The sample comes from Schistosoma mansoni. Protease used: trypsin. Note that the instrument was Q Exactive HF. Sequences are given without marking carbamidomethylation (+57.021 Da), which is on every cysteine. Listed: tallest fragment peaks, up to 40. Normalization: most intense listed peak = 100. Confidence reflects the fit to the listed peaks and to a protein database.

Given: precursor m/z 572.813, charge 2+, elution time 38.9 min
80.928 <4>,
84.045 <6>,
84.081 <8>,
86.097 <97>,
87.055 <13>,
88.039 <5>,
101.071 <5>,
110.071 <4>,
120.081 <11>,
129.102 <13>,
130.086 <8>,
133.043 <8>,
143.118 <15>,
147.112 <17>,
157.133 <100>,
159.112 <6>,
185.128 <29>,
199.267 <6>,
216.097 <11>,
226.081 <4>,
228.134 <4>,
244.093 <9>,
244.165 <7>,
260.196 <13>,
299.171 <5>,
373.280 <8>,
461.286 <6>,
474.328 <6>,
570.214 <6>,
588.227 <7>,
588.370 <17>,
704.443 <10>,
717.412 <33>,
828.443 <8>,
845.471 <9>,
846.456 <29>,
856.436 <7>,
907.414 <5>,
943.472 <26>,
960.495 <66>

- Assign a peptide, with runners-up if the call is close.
  1) ALNEENTLLK, probability 0.99

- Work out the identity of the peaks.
  84.045 = imm(E-H2O); 84.081 = imm(K-NH3); 86.097 = imm(L/I); 87.055 = imm(N); 129.102 = y1-H2O; 130.086 = y1-NH3; 147.112 = y1; 157.133 = a2; 185.128 = b2; 216.097 = int(NT); 226.081 = int(NE-H2O); 228.134 = int(LN); 244.093 = int(NE); 260.196 = y2; 299.171 = b3; 373.280 = y3; 474.328 = y4; 588.370 = y5; 717.412 = y6; 828.443 = y7-H2O; 846.456 = y7; 943.472 = y8-NH3; 960.495 = y8

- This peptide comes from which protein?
  Thimet oligopeptidase (M03 family) (A0A5K4EBQ3), residues 163 to 172; it is shared, with other genes numbering 2.